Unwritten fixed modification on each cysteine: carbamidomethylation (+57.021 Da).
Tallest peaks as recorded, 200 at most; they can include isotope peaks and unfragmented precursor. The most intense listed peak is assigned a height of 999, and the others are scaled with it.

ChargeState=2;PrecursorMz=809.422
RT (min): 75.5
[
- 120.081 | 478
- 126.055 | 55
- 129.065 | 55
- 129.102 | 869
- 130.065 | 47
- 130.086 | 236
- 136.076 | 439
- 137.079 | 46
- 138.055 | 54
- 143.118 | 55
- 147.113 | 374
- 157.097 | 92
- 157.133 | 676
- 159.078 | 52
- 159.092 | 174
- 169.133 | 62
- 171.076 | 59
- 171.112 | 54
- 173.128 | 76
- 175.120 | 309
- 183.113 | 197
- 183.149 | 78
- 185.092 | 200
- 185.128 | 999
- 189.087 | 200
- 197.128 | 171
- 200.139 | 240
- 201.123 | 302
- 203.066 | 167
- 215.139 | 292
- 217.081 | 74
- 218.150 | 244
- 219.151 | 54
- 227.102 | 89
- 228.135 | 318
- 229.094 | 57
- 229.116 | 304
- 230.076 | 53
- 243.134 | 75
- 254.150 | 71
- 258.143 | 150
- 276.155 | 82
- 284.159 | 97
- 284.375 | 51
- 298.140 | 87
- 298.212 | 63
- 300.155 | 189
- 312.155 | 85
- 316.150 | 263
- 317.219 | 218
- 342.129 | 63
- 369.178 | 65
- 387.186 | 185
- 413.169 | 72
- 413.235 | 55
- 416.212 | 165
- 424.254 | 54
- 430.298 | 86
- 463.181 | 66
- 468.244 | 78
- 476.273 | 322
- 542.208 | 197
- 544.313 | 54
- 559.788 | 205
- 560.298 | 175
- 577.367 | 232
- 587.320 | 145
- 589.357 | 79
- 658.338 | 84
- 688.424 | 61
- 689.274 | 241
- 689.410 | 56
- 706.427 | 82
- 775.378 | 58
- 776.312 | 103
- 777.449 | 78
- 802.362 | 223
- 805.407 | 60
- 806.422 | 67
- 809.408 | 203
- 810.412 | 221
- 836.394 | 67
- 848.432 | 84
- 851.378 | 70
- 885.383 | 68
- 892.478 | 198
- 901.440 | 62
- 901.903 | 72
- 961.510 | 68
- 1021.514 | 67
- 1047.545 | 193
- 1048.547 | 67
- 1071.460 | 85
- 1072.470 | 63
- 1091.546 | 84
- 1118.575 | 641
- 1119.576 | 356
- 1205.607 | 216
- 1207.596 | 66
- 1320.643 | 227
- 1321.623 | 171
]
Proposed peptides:
  LALDSPEDAEFIVAK	high
PTMs: none | Molecular formula: C73H116N16O25 | Bond coverage: 12 of 14 | Precursor neutral mass: 1616.829 Da | Order not fixed by the main ion series: L1-A2, A9-E10
Fragment annotation: 185.128 [b2], 129.102 [y1-H2O], 157.133 [a2], 1118.575 [y10], 120.081 [immonium F], 147.113 [y1], 1119.576 [y10 13C], 201.123 [y2-NH3], 316.150 [internal LDS], 218.150 [y2], 689.274 [internal PEDAEF], 200.139 [y2-H2O], 130.086 [y1-NH3], 577.367 [y5], 1320.643 [y12], 317.219 [y3], 1205.607 [y11], 559.788 [y10++], 892.478 [y8], 542.208 [internal PEDAE], 300.155 [internal ALD], 387.186 [internal ALDS], 298.140 [internal LDS-H2O], 430.298 [y4], 777.449 [y7], 413.169 [internal PEDA], 1021.514 [y9], 463.181 [internal DAEF], 298.212 [b3], 342.129 [internal PED], 413.235 [b4], 219.151 [y2 13C]

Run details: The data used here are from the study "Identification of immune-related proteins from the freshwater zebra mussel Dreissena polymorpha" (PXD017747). Sampled organism(s): Dreissena polymorpha. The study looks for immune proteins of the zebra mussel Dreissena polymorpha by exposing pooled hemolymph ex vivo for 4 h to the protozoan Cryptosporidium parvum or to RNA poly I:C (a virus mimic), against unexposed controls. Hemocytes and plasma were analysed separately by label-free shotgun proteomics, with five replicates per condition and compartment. Proteins were digested with trypsin. Tandem mass spectra were obtained on Q Exactive HF.